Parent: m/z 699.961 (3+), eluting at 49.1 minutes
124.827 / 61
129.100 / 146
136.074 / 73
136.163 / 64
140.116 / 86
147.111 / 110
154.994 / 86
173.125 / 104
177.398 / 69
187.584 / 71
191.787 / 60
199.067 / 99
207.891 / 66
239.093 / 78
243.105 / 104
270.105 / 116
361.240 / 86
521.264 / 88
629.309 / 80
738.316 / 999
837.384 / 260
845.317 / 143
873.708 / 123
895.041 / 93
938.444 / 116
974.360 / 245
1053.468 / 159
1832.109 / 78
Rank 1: AGNEKDDDEADTVGC[+57.0215]C[+57.0215]TLK
ID confidence: very strong
Monoisotopic mass: 2096.8627 Da; Share of listed intensity explained: 64%; Backbone bonds with an ion: 10 of 18; Precursor neutral mass: 2096.861 Da
Ion assignments:
- 129.100: y1-H2O
- 147.111: y1
- 243.105: b3
- 361.240: y3
- 521.264: y4
- 738.316: y6
- 837.384: y7
- 845.317: b8
- 938.444: y8
- 974.360: b9
- 1053.468: y9

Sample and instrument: Recorded for this sample: organism: Nicotiana benthamiana. Proteins were proteolysed with trypsin. Fragmentation by HCD; spectra measured on Orbitrap Exploris 480.